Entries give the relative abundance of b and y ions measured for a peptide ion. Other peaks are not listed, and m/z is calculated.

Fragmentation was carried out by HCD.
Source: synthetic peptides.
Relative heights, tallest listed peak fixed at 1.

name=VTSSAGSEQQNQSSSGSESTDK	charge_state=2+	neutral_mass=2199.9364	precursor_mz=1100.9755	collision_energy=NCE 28
mz | Relative | Ion
201.123 | 0.15 | b2
262.140 | 0.12 | y2
446.225 | 0.17 | b5
450.219 | 0.57 | y4
666.294 | 0.26 | y6
719.321 | 0.16 | b8
723.316 | 0.44 | y7
810.348 | 0.63 | y8
847.379 | 0.22 | b9
878.367 | 0.13 | y17++
897.380 | 0.48 | y9
913.885 | 0.41 | y18++
957.401 | 0.25 | y19++
975.438 | 0.31 | b10
984.412 | 1.00 | y10
1000.917 | 0.58 | y20++
1112.470 | 0.38 | y11
1217.539 | 0.22 | b12
1226.513 | 0.69 | y12
1304.571 | 0.18 | b13
1354.572 | 0.49 | y13
1482.630 | 0.45 | y14
1611.673 | 0.31 | y15
1698.705 | 0.25 | y16
1755.726 | 0.25 | y17

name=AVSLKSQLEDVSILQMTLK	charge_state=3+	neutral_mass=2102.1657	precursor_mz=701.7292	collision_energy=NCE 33
mz | Relative | Ion
147.113 | 0.30 | y1
171.113 | 0.54 | b2
258.145 | 0.11 | b3
260.197 | 0.22 | y2
361.245 | 0.19 | y3
371.229 | 0.05 | b4
492.285 | 0.25 | y4
536.288 | 0.12 | b10++
620.344 | 0.50 | y5
629.338 | 0.04 | b12++
714.414 | 0.20 | b7
733.428 | 0.92 | y6
827.499 | 0.16 | b8
846.512 | 0.40 | y7
866.979 | 0.05 | y15++
933.544 | 1.00 | y8
956.541 | 0.16 | b9
967.037 | 0.18 | y17++
1032.612 | 0.09 | y9
1071.568 | 0.48 | b10
1147.639 | 0.15 | y10
1276.682 | 0.11 | y11

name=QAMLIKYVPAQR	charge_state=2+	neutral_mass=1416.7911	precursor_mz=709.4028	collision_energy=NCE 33
mz | Relative | Ion
175.119 | 0.16 | y1
200.103 | 0.22 | b2
331.143 | 0.45 | b3
431.251 | 0.09 | y7++
444.228 | 0.25 | b4
471.267 | 0.43 | y4
487.793 | 0.03 | y8++
544.335 | 0.03 | y9++
557.312 | 0.03 | b5
570.336 | 0.28 | y5
609.855 | 0.10 | y10++
645.374 | 0.05 | y11++
733.399 | 0.80 | y6
848.470 | 0.04 | b7
861.494 | 1.00 | y7
947.538 | 0.05 | b8
974.578 | 0.52 | y8
1087.662 | 0.25 | y9
1218.703 | 0.15 | y10
1289.740 | 0.01 | y11

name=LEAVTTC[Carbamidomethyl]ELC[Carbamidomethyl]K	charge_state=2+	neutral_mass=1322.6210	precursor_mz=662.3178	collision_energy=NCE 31
mz | Relative | Ion
147.113 | 0.26 | y1
243.134 | 1.00 | b2
307.143 | 0.21 | y2
314.171 | 0.68 | b3
413.239 | 0.03 | b4
420.228 | 0.11 | y3
456.202 | 0.05 | y7++
549.270 | 0.09 | y4
709.301 | 0.15 | y5
810.348 | 0.26 | y6
911.396 | 0.78 | y7
1010.465 | 0.24 | y8
1081.502 | 0.47 | y9
1210.544 | 0.10 | y10

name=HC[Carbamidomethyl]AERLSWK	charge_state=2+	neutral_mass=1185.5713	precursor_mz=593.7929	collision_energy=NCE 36
mz | Relative | Ion
147.113 | 0.36 | y1
298.097 | 0.37 | b2
333.192 | 0.05 | y2
420.224 | 0.05 | y3
427.701 | 0.05 | b7++
520.740 | 0.05 | b8++
525.263 | 0.09 | y8++
654.278 | 0.04 | b5
689.409 | 0.10 | y5
854.394 | 0.04 | b7
889.489 | 0.61 | y7
1049.520 | 1.00 | y8

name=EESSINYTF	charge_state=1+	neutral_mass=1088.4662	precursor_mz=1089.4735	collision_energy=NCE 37
mz | Relative | Ion
166.086 | 0.17 | y1
259.092 | 1.00 | b2
267.134 | 0.40 | y2
346.124 | 0.29 | b3
430.197 | 0.04 | y3
433.157 | 0.13 | b4
544.240 | 0.03 | y4
546.241 | 0.02 | b5
823.347 | 0.02 | b7

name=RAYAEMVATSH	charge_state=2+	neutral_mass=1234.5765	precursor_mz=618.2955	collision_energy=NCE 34
mz | Relative | Ion
156.077 | 1.00 | y1
243.109 | 0.26 | y2
344.156 | 0.10 | y3
411.202 | 0.04 | b7++
415.194 | 0.05 | y4
591.289 | 0.08 | b5
722.329 | 0.18 | b6
821.397 | 0.12 | b7
892.435 | 0.10 | b8
993.482 | 0.11 | b9
1080.514 | 0.19 | b10

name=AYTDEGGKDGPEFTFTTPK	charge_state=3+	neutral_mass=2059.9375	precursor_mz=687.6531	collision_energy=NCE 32
mz | Relative | Ion
147.113 | 0.28 | y1
235.108 | 0.42 | b2
244.166 | 1.00 | y2
336.155 | 0.09 | b3
345.213 | 0.17 | y3
446.261 | 0.11 | y4
469.199 | 0.05 | b9++
593.329 | 0.11 | y5
684.346 | 0.08 | y12++
694.377 | 0.19 | y6
712.856 | 0.10 | y13++
741.367 | 0.38 | y14++
805.888 | 0.32 | y15++
841.445 | 0.16 | y7
863.402 | 0.28 | y16++
913.926 | 0.50 | y17++
970.488 | 0.07 | y8
1067.541 | 0.09 | y9
1124.562 | 0.17 | y10
1239.589 | 0.24 | y11

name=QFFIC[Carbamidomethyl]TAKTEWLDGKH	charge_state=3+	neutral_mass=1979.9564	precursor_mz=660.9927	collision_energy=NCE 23
mz | Relative | Ion
156.077 | 0.94 | y1
276.134 | 0.22 | b2
284.172 | 0.06 | y2
285.156 | 0.03 | y5++
341.193 | 0.15 | y3
378.195 | 0.08 | y6++
423.203 | 0.09 | b3
456.220 | 0.15 | y4
493.241 | 0.06 | y8++
557.288 | 0.05 | y9++
569.304 | 0.28 | y5
592.807 | 0.09 | y10++
643.330 | 0.33 | y11++
723.346 | 1.00 | y12++
755.383 | 0.20 | y6
779.888 | 0.57 | y13++
853.422 | 0.64 | y14++
868.402 | 0.06 | b7
913.451 | 0.07 | b15++
926.956 | 0.13 | y15++
985.474 | 0.06 | y8

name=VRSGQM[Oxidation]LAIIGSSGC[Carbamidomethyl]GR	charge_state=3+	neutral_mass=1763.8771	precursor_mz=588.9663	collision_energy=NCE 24
mz | Relative | Ion
175.119 | 0.03 | y1
232.140 | 0.01 | y2
256.177 | 0.02 | b2
312.132 | 0.02 | y6++
338.166 | 0.07 | b6++
392.171 | 0.02 | y3
394.708 | 0.17 | b7++
397.185 | 0.13 | y8++
430.226 | 0.59 | b8++
449.193 | 0.17 | y4
453.727 | 0.04 | y9++
486.768 | 0.37 | b9++
528.289 | 0.02 | b5
536.225 | 0.13 | y5
543.310 | 0.10 | b10++
571.821 | 0.05 | b11++
623.257 | 0.25 | y6
675.324 | 0.06 | b6
680.278 | 1.00 | y7
767.379 | 0.01 | b15++
788.408 | 0.07 | b7
793.362 | 0.39 | y8
859.445 | 0.33 | b8
906.446 | 0.16 | y9
972.530 | 0.36 | b9
977.483 | 0.03 | y10
1085.614 | 0.02 | b10

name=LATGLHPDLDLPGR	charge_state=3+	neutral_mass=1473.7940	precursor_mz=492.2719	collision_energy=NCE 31
mz | Relative | Ion
175.119 | 0.15 | y1
185.128 | 0.34 | b2
329.193 | 0.21 | y3
441.738 | 0.11 | y8++
442.277 | 0.28 | y4
459.756 | 0.06 | b9++
510.267 | 0.27 | y9++
557.304 | 0.09 | y5
595.320 | 0.24 | y11++
645.844 | 1.00 | y12++
670.388 | 0.13 | y6
681.362 | 0.62 | y13++
785.415 | 0.09 | y7
882.468 | 0.91 | y8

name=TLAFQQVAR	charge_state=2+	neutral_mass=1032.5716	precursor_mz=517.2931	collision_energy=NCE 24
mz | Relative | Ion
175.119 | 0.08 | y1
215.139 | 0.66 | b2
246.156 | 0.10 | y2
286.176 | 0.31 | b3
301.174 | 0.03 | y5++
345.224 | 0.06 | y3
374.709 | 0.05 | y6++
410.227 | 0.19 | y7++
433.245 | 0.07 | b4
466.769 | 0.08 | y8++
473.283 | 0.14 | y4
561.303 | 0.04 | b5
601.342 | 0.28 | y5
689.362 | 0.04 | b6
748.410 | 0.36 | y6
819.447 | 1.00 | y7

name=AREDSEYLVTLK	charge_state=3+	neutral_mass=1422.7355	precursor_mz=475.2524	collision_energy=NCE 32
mz | Relative | Ion
147.113 | 0.29 | y1
228.146 | 0.04 | b2
230.660 | 0.01 | y4++
260.197 | 0.25 | y2
280.127 | 0.02 | b5++
287.202 | 0.01 | y5++
344.648 | 0.01 | b6++
357.188 | 0.03 | b3
361.245 | 0.46 | y3
368.734 | 0.03 | y6++
460.313 | 0.60 | y4
472.215 | 0.37 | b4
559.247 | 0.38 | b5
573.397 | 0.50 | y5
688.290 | 1.00 | b6
736.460 | 0.29 | y6
851.353 | 0.46 | b7
964.437 | 0.07 | b8